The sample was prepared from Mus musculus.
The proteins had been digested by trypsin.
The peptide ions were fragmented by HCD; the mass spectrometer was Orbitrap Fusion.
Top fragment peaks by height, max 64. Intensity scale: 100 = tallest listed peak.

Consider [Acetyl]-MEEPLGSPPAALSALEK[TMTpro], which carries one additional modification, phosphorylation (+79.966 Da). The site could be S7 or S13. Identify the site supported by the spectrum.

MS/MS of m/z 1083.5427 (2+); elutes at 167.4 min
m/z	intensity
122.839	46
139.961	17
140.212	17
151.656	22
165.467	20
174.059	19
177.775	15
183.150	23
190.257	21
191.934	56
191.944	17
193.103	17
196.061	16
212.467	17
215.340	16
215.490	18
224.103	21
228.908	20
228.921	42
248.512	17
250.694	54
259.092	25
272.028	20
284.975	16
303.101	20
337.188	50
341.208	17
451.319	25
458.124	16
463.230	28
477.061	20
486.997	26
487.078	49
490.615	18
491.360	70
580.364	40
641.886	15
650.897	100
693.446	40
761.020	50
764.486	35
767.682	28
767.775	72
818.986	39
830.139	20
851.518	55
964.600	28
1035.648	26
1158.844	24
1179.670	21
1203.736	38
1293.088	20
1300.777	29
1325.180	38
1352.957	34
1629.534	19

The modification sits at S7, so the peptide is [Acetyl]-MEEPLGS[Phospho]PPAALSALEK[TMTpro]. y10(2+) at 650.897, y5 at 851.518 and y9 at 1203.736 can be explained by S7 but not by S13.

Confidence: secure, 99%
Annotation: 451.32 = y1 +K[TMTpro]; 580.36 = y2 +E; 693.45 = y3 +L; 764.49 = y4 +A; 851.52 = y5 +S; 964.60 = y6 +L; 1035.65 = y7 +A; 1203.74 = y9 +PA; 1300.78 = y10 +P; 650.90 = y10(2+); 174.06 = b1 +[Acetyl]-M; 303.10 = b2 +E; 641.89 = y10-18(2+); 818.99 = y14-98(2+); 337.19 = internal-PPAA